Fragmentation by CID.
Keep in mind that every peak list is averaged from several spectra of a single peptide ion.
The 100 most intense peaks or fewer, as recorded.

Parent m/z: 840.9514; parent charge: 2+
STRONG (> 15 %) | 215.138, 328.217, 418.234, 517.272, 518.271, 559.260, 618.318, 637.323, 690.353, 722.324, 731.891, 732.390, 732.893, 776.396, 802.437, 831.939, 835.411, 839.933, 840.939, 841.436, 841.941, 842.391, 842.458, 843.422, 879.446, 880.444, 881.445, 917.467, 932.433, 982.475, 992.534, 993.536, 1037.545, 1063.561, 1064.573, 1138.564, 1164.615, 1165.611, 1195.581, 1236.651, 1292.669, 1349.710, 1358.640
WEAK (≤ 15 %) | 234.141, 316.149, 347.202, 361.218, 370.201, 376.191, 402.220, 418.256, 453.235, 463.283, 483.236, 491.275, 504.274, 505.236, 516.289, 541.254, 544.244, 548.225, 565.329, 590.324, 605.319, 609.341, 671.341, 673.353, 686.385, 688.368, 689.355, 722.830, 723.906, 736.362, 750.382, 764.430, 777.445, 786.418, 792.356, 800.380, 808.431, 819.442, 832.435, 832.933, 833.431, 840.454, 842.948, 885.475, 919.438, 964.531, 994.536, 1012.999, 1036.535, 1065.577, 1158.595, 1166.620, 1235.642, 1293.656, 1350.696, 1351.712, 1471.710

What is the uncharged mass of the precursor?
1679.888 Da, from (m/z − 1.00728) × 2.

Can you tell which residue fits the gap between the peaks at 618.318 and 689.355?
That is a gap of 71.037, so it matches alanine (A) (residue mass 71.037).

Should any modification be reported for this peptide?
Nope.

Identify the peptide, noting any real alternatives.
FALGGATALDQAFLASK, 0.99

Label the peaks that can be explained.
234.14 = y2; 418.26 = y4; 565.33 = y5; 764.43 = y7; 879.45 = y8; 992.53 = y9; 1063.56 = y10; 1164.62 = y11; 1235.64 = y12; 1292.67 = y13; 1349.71 = y14; 731.89 = y15^2; 517.27 = b6; 618.32 = b7; 689.36 = b8; 802.44 = b9; 917.47 = b10; 671.34 = b8-H2O; 590.32 = a7; 831.94 = precursor-H2O^2; 840.94 = precursor^2; 732.39 = y15^2 13C; 732.89 = y15^2 13C2; 832.44 = precursor-H2O^2 13C; 832.93 = precursor-H2O^2 13C2; 833.43 = precursor-H2O^2 13C3; 841.44 = precursor^2 13C; 841.94 = precursor^2 13C2; 880.44 = y8 13C; 881.45 = y8 13C2; 993.54 = y9 13C; 994.54 = y9 13C2; 1064.57 = y10 13C; 1065.58 = y10 13C2; 1165.61 = y11 13C; 1166.62 = y11 13C2; 1293.66 = y13 13C; 1350.70 = y14 13C; 1351.71 = y14 13C2

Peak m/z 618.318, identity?
Ion: b7. m/z: 618.318. Corresponds to the first 7 residues (FALGGAT), charge 1+.

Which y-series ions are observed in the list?
y2, y4, y5, y7, y8, y9, y10, y11, y12, y13, y14 and y15.